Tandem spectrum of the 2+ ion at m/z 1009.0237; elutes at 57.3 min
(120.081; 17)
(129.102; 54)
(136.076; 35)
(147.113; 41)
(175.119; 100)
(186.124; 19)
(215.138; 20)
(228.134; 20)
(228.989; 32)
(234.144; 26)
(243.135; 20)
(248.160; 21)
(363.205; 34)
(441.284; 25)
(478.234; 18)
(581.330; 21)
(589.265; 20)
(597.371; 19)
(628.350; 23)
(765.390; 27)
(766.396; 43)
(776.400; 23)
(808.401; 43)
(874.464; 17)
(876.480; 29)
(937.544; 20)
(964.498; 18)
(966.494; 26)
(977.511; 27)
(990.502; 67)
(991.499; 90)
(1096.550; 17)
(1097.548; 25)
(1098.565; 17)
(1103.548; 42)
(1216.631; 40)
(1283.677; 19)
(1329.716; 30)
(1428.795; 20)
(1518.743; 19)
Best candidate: NVDM[+15.9949]LVILHDNGVYGLTK
P(correct): 0.90
Lower-ranked matches: none in contention
Elemental formula: C89H145N23O28S; Calculated monoisotopic mass: 2016.0350 Da; Precursor mass error: -1.1 ppm; Matched intensity: 30%; Bonds covered: 8 of 17; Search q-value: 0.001; Neutral mass: 2016.033 Da
Peaks accounted for: 147.113: y1+; 248.160: y2+; 581.330: y5+; 966.494: y9+; 1103.548: y10+; 1216.631: y11+; 1329.716: y12+; 1428.795: y13+; 589.265: b5+; 129.102: y1-H2O+; 186.124: a2+; 136.076: Y immonium

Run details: Sample details: organism: Metallosphaera javensis; material: whole cells; treatment: none (host monoculture). Proteolytic enzyme: trypsin. Acquisition details: instrument Orbitrap Exploris 480, fragmentation HCD.